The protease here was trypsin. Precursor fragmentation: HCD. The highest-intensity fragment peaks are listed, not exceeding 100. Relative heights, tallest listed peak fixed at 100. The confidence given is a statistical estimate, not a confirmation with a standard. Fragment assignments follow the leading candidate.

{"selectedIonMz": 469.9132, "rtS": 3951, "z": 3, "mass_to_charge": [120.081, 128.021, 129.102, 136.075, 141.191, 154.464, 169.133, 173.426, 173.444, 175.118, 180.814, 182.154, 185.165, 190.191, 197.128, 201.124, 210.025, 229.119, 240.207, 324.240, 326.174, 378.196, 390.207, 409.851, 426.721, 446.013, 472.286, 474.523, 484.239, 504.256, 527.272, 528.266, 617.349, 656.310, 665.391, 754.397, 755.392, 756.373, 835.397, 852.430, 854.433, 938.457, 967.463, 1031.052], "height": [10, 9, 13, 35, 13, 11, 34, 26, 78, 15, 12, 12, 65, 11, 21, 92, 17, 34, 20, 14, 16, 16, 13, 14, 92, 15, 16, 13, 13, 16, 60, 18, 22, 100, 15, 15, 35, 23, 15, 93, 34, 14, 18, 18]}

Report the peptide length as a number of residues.
Its length is 12 residues.

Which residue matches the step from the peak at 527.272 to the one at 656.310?
Observed 129.038, residue mass 129.043, matched to glutamate (E).

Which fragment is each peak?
{"169.133": "int(PV-CO)", "175.118": "y1", "185.165": "a2", "197.128": "int(PV)", "201.124": "int(ID-CO)", "229.119": "int(ID)", "326.174": "int(LDP)", "378.196": "y6(2+)", "390.207": "y3", "426.721": "y7(2+)", "484.239": "y8(2+)", "527.272": "y4", "656.310": "y5", "755.392": "y6", "835.397": "y7-NH3", "852.430": "y7", "967.463": "y8"}

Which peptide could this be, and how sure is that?
* VIDLDPVEHQSR, 99%